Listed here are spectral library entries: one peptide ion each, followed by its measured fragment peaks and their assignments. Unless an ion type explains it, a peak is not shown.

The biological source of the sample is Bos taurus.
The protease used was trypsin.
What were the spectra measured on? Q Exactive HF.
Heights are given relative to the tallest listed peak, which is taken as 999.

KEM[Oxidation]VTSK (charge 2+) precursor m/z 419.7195
72.081; 999 "imm V"
84.044; 55 "imm E-H2O"
84.081; 961 "imm K-NH3"
101.107; 58 "a1+"
102.055; 49 "imm E"
129.102; 815 "y1-H2O+"
130.086; 99 "y1-NH3+"
147.113; 299 "y1+"
234.146; 60 "y2+"
240.135; 72 "b2-H2O+"
241.118; 55 "b2-NH3+"
410.710; 117 "precursor-H2O++"
581.299; 96 "y5+"
710.345; 83 "y6+"
Posterior probability: 95%

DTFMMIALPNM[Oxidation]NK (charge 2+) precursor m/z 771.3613
120.081; 999 "imm F"
129.103; 68 "y1-H2O+"
199.071; 81 "b2-H2O+"
346.140; 455 "b3-H2O+"
364.151; 384 "b3+"
408.193; 67 "y3+"
495.189; 205 "b4+"
522.225; 83 "y4+"
555.288; 349 "y5-CH4SO+"
602.260; 139 "y5-NH3+"
619.286; 940 "y5+"
626.229; 138 "b5+"
668.369; 83 "y6-CH4SO+"
732.369; 271 "y6+"
739.407; 91 "y7-CH4SO+"
803.404; 308 "y7+"
852.495; 117 "y8-CH4SO+"
916.483; 195 "y8+"
1047.528; 194 "y9+"
1178.582; 59 "y10+"
Posterior probability: 99%

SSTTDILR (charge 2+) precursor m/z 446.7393
74.061; 329 "imm T"
86.097; 999 "imm L/I"
88.039; 108 "imm D"
147.076; 286 "a2+"
175.071; 191 "b2+"
175.120; 306 "y1+"
288.203; 72 "y2+"
350.701; 115 "y6-H2O++"
401.286; 190 "y3+"
516.319; 283 "y4+"
617.362; 260 "y5+"
718.407; 154 "y6+"
Posterior probability: 99%